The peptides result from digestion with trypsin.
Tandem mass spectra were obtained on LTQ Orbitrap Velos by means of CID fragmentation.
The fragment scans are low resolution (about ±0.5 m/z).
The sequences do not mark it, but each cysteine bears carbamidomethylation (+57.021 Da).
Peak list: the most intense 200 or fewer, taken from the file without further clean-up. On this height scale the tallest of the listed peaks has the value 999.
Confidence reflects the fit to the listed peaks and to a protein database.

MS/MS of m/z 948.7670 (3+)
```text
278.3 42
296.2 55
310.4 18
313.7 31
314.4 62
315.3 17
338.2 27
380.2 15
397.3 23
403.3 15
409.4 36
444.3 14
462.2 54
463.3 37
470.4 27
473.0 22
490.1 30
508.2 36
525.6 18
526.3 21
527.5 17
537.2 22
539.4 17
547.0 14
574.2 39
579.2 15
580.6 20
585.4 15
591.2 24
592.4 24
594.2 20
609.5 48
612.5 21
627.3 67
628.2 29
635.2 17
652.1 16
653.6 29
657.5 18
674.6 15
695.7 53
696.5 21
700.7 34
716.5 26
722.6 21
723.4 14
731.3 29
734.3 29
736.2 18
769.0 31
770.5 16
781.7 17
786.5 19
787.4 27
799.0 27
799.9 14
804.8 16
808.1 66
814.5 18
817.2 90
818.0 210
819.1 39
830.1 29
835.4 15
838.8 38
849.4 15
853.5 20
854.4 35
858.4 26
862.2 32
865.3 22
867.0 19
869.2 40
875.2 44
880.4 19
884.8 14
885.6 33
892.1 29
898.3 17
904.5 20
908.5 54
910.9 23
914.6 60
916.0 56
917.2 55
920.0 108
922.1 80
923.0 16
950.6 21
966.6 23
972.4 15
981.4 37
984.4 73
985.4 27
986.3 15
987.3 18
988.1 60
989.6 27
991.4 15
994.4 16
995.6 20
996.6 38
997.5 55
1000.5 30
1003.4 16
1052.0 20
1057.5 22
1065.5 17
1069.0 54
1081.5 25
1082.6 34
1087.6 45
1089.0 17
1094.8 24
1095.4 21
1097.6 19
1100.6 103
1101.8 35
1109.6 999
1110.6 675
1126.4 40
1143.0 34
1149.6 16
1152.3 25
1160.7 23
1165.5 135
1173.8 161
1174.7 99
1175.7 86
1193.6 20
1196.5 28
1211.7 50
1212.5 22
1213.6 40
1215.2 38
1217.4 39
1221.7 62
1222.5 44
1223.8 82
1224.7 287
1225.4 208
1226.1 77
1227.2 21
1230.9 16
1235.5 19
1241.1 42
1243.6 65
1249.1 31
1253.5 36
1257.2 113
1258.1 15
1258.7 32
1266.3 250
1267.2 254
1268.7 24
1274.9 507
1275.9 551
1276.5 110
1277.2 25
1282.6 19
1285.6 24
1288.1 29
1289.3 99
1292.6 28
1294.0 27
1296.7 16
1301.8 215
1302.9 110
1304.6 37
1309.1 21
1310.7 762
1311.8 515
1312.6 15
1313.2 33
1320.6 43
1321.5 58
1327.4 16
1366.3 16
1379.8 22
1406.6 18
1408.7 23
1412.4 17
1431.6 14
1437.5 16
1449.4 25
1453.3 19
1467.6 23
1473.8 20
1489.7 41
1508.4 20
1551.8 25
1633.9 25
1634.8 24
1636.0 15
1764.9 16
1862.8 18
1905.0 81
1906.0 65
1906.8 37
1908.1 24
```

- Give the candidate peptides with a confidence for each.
  SHATTEPEQTEPEQR(+10)EPTPYPDER(+10)
Reliability: 99%
Alternatives: none found

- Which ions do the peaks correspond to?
  1109.6 y18^2+, 1310.7 y22^2+, 1274.9 y21^2+, 1224.7 y20^2+, 1266.3 b22^2+ or y21-H2O^2+, 1301.8 y22-H2O^2+, 1173.8 y19^2+, 1165.5 y19-NH3^2+ or y19-H2O^2+, 1257.2 b22-H2O^2+, 920.0 y23^3+, 1100.6 y18-H2O^2+, 817.2 y13^2+, 922.1 b16-H2O^2+, 984.4 y8, 627.3 b6, 1211.7 b11, 996.6 y16^2+, 981.4 b9, 1082.6 b10, 769.0 y12^2+, 628.2 b6 13C, 985.4 y8 13C, 1633.9 y13, 1634.8 y13 13C, 1212.5 b11 13C, 526.3 y4

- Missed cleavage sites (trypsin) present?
  No.